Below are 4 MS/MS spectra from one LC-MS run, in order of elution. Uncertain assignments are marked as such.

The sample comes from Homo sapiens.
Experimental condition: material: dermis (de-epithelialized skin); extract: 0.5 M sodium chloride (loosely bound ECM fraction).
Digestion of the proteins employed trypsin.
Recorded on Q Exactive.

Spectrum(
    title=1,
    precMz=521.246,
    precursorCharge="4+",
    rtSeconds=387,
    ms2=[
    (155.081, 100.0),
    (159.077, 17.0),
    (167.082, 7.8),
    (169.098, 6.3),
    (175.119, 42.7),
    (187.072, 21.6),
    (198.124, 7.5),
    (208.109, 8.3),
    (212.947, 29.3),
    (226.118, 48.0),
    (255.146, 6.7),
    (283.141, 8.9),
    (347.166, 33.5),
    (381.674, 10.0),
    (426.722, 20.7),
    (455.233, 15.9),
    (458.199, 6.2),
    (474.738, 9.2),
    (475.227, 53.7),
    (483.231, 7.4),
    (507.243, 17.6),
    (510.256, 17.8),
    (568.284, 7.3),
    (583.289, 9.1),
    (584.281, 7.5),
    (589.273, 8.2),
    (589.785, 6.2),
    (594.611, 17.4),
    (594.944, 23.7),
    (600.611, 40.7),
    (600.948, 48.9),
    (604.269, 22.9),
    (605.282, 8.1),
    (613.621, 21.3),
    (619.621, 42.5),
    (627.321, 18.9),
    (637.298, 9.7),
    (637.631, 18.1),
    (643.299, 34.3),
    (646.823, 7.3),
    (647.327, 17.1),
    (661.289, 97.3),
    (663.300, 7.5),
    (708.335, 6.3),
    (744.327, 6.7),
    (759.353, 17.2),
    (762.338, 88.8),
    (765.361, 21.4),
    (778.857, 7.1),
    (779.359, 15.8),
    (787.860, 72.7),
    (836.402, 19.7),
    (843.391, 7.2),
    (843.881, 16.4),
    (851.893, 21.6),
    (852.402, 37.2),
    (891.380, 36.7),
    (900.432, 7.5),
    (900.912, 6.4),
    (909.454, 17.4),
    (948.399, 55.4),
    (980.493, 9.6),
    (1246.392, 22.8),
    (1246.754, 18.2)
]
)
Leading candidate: GPAGPQGP(ox)RGDKGETGEQGDR
Posterior probability: 65%
Alternative assignments: n/a
Explained peaks: 155.081 [b2], 661.289 [y6], 762.338 [y7], 787.860 [y15²⁺], 948.399 [y9], 475.227 [y4], 600.948 [y17³⁺ iso1], 226.118 [b3], 175.119 [y1], 619.621 [y18³⁺], 600.611 [y17³⁺], 852.402 [y16²⁺ iso1], 891.380 [y8], 643.299 [y19³⁺], 347.166 [y3], 604.269 [y5], 187.072 [internal-GE], 851.893 [y16²⁺], 627.321 [internal-P(ox)RGDKG], 759.353 [y14²⁺], 159.077 [internal-TG], 455.233 [internal-QGP(ox)R], 381.674 [y7²⁺], 283.141 [b4], 208.109 [b3-H2O], 198.124 [a3], 778.857 [y15-H2O²⁺], 255.146 [a4], 744.327 [y7-H2O], 169.098 [internal-PA], 458.199 [y4-NH3]

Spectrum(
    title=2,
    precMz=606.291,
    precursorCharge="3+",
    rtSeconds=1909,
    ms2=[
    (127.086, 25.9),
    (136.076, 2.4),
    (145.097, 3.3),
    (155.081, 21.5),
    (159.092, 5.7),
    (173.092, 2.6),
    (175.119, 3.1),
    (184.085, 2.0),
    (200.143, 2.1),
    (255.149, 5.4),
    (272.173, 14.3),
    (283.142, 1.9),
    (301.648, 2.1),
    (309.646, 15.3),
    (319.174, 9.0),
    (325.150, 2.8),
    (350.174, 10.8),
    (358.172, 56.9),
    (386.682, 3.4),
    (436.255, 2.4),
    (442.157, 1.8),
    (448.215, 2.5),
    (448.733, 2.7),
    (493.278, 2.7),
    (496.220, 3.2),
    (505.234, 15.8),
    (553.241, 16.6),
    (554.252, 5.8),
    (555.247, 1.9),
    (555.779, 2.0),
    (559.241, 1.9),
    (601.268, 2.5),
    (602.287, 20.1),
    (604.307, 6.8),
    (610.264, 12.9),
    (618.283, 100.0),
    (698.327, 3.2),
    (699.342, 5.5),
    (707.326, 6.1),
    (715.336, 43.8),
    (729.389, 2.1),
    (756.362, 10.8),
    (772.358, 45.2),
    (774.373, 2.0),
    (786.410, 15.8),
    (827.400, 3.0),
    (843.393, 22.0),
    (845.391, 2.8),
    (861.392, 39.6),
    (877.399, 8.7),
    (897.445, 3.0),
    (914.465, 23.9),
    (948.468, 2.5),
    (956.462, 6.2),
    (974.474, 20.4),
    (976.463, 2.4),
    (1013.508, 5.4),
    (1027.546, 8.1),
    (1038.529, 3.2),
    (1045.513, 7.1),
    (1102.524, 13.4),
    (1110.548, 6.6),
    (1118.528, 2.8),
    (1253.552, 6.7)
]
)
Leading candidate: GPP(ox)GPMGPPGLAGPP(ox)GESGR
Posterior probability: 70%
Alternative assignments: n/a
Explained peaks: 618.283 [y6], 358.172 [y7²⁺], 772.358 [y8], 715.336 [y7], 861.392 [b10], 127.086 [a2], 843.393 [y9], 155.081 [b2], 974.474 [b11], 553.241 [b6], 505.234 [y5], 309.646 [y6²⁺], 1102.524 [b13], 610.264 [b7], 319.174 [y3], 1045.513 [b12], 604.307 [y13²⁺], 1110.548 [y12], 1013.508 [y11], 386.682 [y8²⁺], 496.220 [internal-PP(ox)GPM], 175.119 [y1], 325.150 [b4], 493.278 [internal-PPGLAG], 448.215 [y4], 436.255 [internal-PPGLA], 555.779 [y12²⁺]

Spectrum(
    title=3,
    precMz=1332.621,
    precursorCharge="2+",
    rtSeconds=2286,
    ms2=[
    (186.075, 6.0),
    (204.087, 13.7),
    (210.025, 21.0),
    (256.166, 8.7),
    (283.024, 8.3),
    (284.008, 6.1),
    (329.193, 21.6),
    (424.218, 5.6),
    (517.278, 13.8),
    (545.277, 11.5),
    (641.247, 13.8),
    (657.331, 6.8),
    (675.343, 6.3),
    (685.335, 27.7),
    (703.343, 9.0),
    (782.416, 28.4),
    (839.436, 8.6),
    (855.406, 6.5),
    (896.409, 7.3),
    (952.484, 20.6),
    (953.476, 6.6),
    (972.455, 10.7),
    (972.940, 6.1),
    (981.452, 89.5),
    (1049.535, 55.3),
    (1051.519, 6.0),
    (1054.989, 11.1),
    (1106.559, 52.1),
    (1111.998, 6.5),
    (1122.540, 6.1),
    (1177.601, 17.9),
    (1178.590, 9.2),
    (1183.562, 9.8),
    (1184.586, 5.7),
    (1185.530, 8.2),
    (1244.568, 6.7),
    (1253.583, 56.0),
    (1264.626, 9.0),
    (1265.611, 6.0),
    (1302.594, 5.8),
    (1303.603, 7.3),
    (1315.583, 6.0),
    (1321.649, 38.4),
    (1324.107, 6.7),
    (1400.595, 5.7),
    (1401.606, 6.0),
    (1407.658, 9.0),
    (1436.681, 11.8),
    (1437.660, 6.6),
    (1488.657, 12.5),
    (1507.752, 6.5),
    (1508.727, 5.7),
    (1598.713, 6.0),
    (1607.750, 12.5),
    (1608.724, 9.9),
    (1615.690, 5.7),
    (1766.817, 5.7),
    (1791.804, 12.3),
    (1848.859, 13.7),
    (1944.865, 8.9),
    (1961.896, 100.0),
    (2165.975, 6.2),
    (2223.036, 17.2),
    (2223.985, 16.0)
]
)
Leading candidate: GTP(ox)GIGGFP(ox)GPSGNDGSAGPP(ox)GPP(ox)GSVGPR
Posterior probability: 70%
Alternative assignments: n/a
Explained peaks: 1961.896 [y22], 981.452 [y22²⁺], 1253.583 [y28²⁺], 1049.535 [y11], 1106.559 [y12], 1321.649 [y15], 782.416 [y8], 685.335 [b8-H2O], 329.193 [y3], 952.484 [y10], 1177.601 [y13], 2223.036 [y25], 1848.859 [y21], 1607.750 [y18], 1791.804 [y20], 1436.681 [y16], 1054.989 [y23²⁺], 972.455 [y22-H2O²⁺], 1264.626 [y14], 703.343 [b8], 1944.865 [y22-NH3], 839.436 [y9], 896.409 [y20²⁺], 1324.107 [p-NH3²⁺], 1244.568 [y28-H2O²⁺], 1111.998 [y25²⁺], 855.406 [b10-H2O], 675.343 [a8], 2165.975 [y24], 972.940 [y22-NH3²⁺], 1401.606 [b16 iso1], 1615.690 [b19], 1400.595 [b16], 424.218 [b5-H2O]

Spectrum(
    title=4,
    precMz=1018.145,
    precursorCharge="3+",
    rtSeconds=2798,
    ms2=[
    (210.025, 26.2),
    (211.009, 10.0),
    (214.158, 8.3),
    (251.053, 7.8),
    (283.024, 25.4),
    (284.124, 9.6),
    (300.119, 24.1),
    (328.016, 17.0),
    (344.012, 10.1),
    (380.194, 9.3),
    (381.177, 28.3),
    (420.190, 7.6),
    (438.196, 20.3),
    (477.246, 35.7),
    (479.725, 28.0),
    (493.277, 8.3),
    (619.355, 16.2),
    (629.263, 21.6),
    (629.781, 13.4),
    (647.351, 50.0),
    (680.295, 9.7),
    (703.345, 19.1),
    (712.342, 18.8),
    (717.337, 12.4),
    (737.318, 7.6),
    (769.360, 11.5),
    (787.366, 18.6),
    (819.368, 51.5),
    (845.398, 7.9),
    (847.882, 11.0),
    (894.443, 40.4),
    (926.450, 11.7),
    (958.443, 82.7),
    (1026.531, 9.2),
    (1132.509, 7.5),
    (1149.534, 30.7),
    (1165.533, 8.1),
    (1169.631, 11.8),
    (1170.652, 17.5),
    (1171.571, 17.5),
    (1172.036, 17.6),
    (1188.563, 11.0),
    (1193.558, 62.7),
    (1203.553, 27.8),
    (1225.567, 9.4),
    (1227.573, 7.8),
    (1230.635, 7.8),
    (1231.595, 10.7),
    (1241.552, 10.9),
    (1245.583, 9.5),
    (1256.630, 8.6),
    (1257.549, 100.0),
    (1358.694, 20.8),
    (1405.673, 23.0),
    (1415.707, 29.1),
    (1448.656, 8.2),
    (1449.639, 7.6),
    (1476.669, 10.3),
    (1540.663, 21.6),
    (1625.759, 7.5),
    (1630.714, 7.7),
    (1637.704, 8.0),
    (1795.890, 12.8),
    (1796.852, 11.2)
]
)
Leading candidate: GLPGPPGAPGPQGFQGPPGEP(ox)GEP(ox)GASGPM(ox)GPR
Posterior probability: 15%
Alternative assignments: GLPGPPGAPGPQGFQGPPGEP(ox)GEP(ox)GASGP(ox)MGPR - 10%; GLPGPPGAPGPQGFQGPPGEP(ox)GEP(ox)GASGPMGP(ox)R - 10%
Explained peaks (top candidate): 1257.549 [y13], 958.443 [y10], 1193.558 [y13-CH4SO], 819.368 [y17²⁺], 647.351 [b8], 894.443 [y10-CH4SO], 477.246 [internal-PGPPGA], 1415.707 [b16], 381.177 [internal-PPGE], 479.725 [y10²⁺], 1203.553 [y25²⁺], 300.119 [internal-GEP(ox)], 1540.663 [y16], 1358.694 [b15], 787.366 [y17-CH4SO²⁺], 619.355 [a8], 1795.890 [b20], 717.337 [y7], 847.882 [y18²⁺], 1476.669 [y16-CH4SO], 284.124 [internal-PGE], 380.194 [internal-PGPQ], 1026.531 [b12], 1637.704 [y17], 845.398 [y9], 1230.635 [b14]